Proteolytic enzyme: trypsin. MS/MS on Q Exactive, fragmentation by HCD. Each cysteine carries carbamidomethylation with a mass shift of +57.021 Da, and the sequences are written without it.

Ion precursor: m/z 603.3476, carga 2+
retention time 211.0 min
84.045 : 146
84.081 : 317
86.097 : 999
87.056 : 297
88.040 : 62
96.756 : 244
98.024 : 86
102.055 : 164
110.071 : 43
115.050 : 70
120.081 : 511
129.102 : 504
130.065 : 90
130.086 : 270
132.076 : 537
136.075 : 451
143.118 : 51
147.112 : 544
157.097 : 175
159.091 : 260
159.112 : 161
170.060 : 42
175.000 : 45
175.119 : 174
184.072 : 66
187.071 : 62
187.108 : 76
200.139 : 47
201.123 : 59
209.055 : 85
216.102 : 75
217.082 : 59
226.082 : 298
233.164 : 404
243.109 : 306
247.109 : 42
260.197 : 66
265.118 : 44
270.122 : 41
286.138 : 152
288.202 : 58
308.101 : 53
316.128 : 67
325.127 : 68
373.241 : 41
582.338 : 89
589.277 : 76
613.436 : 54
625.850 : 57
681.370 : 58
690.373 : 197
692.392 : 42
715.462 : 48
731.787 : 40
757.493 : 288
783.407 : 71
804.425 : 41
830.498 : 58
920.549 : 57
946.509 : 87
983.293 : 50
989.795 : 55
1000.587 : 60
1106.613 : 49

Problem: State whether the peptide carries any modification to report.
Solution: None.

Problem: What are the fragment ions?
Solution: 175.119: y(1), 288.202: y(2), 613.436: y(5), 757.493: y(7), 920.549: y(8), 1106.613: y(10), 157.097: b(2), 286.138: b(3), 129.102: a(2), 84.045: imm(E-H2O), 86.097: imm(L/I), 102.055: imm(E), 136.075: imm(Y)

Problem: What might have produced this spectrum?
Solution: VGEYGSVLLIR (firm)

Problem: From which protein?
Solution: Rieske domain-containing protein (TRIADDRAFT_59728, B3S697, Trichoplax adhaerens), residues 6 to 16.